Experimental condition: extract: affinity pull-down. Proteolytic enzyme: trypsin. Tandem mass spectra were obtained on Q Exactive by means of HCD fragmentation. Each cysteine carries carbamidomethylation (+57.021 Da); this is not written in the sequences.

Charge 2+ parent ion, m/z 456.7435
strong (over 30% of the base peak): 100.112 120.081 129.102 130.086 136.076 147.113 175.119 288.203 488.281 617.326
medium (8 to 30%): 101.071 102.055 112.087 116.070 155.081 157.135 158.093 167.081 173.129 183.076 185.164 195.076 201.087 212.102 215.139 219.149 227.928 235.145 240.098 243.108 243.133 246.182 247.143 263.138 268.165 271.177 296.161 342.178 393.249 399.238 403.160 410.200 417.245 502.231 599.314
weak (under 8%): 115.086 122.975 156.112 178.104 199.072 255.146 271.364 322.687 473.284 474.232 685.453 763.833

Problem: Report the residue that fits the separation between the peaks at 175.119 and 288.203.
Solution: gap=113.084; residue=leucine or isoleucine (L/I); residue mass=113.084

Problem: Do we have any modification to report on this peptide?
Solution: Yes. Reportable: cyclisation to pyroglutamate on the N-terminus.

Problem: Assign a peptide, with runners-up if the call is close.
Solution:
1. [-17.0265]-QAIEAEIR (confident)

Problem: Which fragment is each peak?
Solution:
175.119	y1+
288.203	y2+
417.245	y3+
488.281	y4+
617.326	y5+
183.076	b2+
296.161	b3+
158.093	y1-NH3+
271.177	y2-NH3+
399.238	y3-H2O+
599.314	y5-H2O+
155.081	a2+
268.165	a3+
101.071	imm(Q)
102.055	imm(E)
112.087	imm(R-NH3)

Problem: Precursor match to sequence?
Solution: Theoretical m/z = 456.7429, thus error = +1.3 ppm.

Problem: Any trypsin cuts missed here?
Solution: None present.

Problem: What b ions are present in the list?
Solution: b2 and b3.